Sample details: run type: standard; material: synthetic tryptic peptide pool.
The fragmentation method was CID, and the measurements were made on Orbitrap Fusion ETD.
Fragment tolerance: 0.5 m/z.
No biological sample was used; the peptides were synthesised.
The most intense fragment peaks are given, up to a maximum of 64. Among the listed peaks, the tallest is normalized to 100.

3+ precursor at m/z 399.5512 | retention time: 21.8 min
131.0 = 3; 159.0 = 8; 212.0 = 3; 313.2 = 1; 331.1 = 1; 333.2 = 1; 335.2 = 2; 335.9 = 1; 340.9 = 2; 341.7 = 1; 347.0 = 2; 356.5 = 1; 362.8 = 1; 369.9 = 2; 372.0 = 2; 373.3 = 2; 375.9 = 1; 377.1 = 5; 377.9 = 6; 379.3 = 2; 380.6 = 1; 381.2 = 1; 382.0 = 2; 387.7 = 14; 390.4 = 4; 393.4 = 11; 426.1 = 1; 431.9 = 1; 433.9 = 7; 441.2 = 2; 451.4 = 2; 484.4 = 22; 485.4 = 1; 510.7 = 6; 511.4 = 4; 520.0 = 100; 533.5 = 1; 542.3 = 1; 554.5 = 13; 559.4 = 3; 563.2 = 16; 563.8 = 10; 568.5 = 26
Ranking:
  ASATIAQIEHR (99%)
Mods: none | Molecular formula: C50H85N17O17 | Calculated monoisotopic mass: 1195.6309 Da | Backbone bonds with an ion: 5 of 10 | Measured neutral mass: 1195.632 Da | Stretches of unproven order: A6-R11
Labelled peaks: 131.0: a2, 159.0: b2, 377.1: y6++, 433.9: y7++, 484.4: y8++, 520.0: y9++, 554.5: y4 or y10-H2O++, 563.2: y10++